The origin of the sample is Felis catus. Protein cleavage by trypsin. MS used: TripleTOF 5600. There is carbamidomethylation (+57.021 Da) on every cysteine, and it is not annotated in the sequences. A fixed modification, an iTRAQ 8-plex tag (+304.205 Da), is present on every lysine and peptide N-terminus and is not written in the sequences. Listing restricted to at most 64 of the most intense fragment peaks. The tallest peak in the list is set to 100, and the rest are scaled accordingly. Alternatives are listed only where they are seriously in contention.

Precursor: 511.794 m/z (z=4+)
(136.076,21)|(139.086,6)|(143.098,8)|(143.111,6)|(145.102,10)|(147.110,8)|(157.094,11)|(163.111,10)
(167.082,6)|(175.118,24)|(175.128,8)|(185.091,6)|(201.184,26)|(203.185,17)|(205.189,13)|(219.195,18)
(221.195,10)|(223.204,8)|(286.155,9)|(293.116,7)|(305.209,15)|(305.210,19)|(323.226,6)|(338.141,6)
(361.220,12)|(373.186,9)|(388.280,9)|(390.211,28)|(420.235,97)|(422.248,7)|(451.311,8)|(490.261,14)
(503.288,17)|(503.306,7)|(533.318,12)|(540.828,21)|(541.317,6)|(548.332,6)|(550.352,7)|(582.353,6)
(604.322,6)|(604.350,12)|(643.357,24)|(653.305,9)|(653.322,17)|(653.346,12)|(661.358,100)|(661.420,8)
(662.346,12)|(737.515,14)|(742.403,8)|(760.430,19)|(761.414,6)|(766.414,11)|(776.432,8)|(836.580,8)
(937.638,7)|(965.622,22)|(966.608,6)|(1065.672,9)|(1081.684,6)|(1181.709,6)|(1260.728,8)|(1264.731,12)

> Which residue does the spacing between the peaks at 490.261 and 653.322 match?
Delta = 163.061; match: tyrosine (Y) (residue mass 163.063).

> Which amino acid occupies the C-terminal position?
R, arginine.

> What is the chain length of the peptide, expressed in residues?
12 residues.

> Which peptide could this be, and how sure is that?
  KVEEPSIYESVR - 99%

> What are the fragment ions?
{"Imm-Y": 136.076, "y1": 175.118, "tag ion": 305.210, "y3": 361.220, "y4": 490.261, "y5": 653.322, "b1": 737.515, "y6": 766.414, "b2": 836.580, "a3": 937.638, "b3": 965.622, "b6-H2O": 1260.728}

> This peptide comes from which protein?
Dual adaptor of phosphotyrosine and 3-phosphoinositides 1 (DAPP1, A0ABI7ZMV2), residues 203 to 214.

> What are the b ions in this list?
b1, b2 and b3.